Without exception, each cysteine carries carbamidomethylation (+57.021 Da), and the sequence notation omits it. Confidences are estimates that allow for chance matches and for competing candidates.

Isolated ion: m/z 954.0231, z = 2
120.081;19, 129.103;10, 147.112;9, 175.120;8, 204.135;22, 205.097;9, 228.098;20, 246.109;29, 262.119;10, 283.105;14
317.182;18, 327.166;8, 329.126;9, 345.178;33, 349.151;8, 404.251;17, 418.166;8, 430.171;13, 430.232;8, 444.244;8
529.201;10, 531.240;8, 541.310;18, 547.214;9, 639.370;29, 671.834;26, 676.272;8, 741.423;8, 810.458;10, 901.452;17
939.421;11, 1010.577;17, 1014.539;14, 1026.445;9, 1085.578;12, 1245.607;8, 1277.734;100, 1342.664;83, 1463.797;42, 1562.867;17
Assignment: SSAVVGEPGITVTHLAVNR (good)
Bond coverage: 7 of 18; From protein: Transketolase (TKT, P29401); Location: 573-591; Precursor neutral mass: 1906.032 Da
Interpreted peaks: y1 at 175.120; b3-H2O at 228.098; b3 at 246.109; a4 at 317.182; b4-H2O at 327.166; b4 at 345.178; b5 at 444.244; y12++ at 639.370; y7 at 810.458; y9 at 1010.577; y12 at 1277.734; y14 at 1463.797; y15 at 1562.867
Another precursor seems to contribute: FGGSSEPCALCSLHSIGK, charge 2, m/z 953.95; its peaks: y1 at 147.112; y2 at 204.135; b2 at 205.097; b3 at 262.119; b4 at 349.151; y4 at 404.251; y5 at 541.310; y7 at 741.423; y8 at 901.452; y9 at 1014.539; y10 at 1085.578; y11 at 1245.607; y12 at 1342.664

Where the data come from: organism=Homo sapiens. The sample: material: liver tissue; method: LC-MS/MS, Q Exactive HF. The fragmentation method was HCD.